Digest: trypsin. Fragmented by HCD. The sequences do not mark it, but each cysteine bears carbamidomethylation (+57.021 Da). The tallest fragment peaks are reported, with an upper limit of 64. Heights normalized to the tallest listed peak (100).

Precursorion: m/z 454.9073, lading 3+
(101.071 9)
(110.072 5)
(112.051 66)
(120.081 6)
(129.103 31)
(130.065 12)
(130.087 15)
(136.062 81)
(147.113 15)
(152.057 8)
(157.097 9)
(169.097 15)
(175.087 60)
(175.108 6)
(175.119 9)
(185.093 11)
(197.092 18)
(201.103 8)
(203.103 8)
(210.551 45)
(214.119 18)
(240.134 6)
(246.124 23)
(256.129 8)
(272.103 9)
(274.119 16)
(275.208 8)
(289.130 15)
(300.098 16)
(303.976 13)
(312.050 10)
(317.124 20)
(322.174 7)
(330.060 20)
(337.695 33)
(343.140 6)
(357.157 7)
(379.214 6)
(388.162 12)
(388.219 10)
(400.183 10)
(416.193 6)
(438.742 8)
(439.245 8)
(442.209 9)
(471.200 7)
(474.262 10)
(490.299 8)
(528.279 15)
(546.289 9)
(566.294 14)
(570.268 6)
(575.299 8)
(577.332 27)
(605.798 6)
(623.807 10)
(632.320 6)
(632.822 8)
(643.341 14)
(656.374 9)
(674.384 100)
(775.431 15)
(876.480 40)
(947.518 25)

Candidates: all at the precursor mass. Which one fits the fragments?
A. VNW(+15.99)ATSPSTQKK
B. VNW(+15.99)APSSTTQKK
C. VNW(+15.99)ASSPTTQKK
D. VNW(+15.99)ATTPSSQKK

Select D (VNW(+15.99)ATTPSSQKK). Matches (b and y ions) = 12 for A, 10 for B, 10 for C and 16 for D.

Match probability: 90%
Peak identities: 147.113 [y1] | 275.208 [y2] | 490.299 [y4] | 577.332 [y5] | 674.384 [y6] | 337.695 [y6^2] | 775.431 [y7] | 388.219 [y7^2] | 876.480 [y8] | 438.742 [y8^2] | 947.518 [y9] | 474.262 [y9^2] | 575.299 [y10^2] | 632.320 [y11^2] | 214.119 [b2] | 416.193 [b3] | 129.103 [y1-H2O] | 130.087 [y1-NH3] | 656.374 [y6-H2O] | 379.214 [y7-H2O^2] | 566.294 [y10-H2O^2] | 623.807 [y11-NH3^2] | 197.092 [b2-NH3] | 570.268 [b5-H2O] | 388.162 [internal NW(+15.99)A] | 400.183 [internal PSSQ] | 528.279 [internal PSSQK] | 101.071 [imm. Q] | 439.245 [y8^2+i] | 632.822 [y11^2+i]